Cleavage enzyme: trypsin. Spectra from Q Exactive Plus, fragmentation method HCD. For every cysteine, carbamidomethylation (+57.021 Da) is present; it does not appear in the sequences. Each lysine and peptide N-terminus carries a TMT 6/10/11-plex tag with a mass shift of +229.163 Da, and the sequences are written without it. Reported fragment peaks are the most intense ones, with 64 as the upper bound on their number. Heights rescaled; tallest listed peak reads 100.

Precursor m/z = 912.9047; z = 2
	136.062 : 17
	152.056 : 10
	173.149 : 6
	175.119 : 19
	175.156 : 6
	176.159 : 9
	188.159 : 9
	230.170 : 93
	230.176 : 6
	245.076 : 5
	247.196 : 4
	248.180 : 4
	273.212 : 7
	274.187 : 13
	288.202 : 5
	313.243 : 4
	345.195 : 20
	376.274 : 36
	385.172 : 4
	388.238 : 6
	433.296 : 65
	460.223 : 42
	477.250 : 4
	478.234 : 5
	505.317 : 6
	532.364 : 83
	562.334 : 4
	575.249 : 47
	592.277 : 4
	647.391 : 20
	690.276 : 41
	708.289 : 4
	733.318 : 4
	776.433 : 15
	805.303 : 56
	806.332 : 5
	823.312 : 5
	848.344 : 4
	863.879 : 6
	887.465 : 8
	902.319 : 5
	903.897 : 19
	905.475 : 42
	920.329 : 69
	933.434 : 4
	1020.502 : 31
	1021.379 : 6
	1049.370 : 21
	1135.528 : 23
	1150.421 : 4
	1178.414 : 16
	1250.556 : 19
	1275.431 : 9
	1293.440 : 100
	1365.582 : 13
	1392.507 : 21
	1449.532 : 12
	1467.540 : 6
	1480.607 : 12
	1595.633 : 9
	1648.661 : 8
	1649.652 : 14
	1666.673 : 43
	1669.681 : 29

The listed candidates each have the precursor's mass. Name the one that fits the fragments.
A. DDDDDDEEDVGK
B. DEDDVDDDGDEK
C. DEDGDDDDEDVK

A: DDDDDDEEDVGK. Matched b and y ion counts: 22 for A, 5 for B and 4 for C.

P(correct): 0.99
Peak labels:
* 376.274 = y1
* 433.296 = y2
* 532.364 = y3
* 647.391 = y4
* 776.433 = y5
* 905.475 = y6
* 1020.502 = y7
* 1135.528 = y8
* 1250.556 = y9
* 1365.582 = y10
* 1480.607 = y11
* 345.195 = b1
* 460.223 = b2
* 575.249 = b3
* 690.276 = b4
* 805.303 = b5
* 920.329 = b6
* 1049.370 = b7
* 1178.414 = b8
* 1293.440 = b9
* 1392.507 = b10
* 1449.532 = b11
* 887.465 = y6-H2O
* 902.319 = b6-H2O
* 1275.431 = b9-H2O
* 1021.379 = a7
* 1150.421 = a8
* 903.897 = precursor-H2O^2+
* 245.076 = int DE
* 230.170 = tag ion